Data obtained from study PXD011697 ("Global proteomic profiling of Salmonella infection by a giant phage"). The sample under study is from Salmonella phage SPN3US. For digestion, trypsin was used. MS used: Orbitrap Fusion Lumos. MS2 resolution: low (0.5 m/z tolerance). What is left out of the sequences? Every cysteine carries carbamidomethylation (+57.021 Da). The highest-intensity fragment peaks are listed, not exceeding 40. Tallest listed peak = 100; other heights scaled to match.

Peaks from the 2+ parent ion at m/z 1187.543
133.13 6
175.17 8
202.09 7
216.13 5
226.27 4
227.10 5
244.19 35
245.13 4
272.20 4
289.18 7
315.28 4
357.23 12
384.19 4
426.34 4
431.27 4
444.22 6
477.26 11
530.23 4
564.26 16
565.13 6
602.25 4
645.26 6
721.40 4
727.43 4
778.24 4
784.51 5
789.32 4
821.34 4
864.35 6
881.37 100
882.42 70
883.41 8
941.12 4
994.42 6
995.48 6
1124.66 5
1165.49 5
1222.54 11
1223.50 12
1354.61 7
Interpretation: DQLSNSQTFMGGNIPGYSSTNR (99%)
Calculated mass: 2373.0655 Da; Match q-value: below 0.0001; Neutral mass: 2373.071 Da; Residues whose order the peaks leave open: D1-Q2, N5-S6, Q7-M10, G12-N13, S19-T20
What each peak is: 175.17 y1; 289.18 y2; 477.26 y4; 564.26 y5; 727.43 y6; 784.51 y7; 881.37 y8; 994.42 y9; 1165.49 y11; 1222.54 y12; 244.19 b2; 357.23 b3; 444.22 b4; 645.26 b6; 272.20 y2-NH3; 864.35 y8-NH3; 227.10 b2-NH3; 426.34 b4-H2O; 216.13 a2; 530.23 a5; 1124.66 a10; 565.13 y5 isotope; 882.42 y8 isotope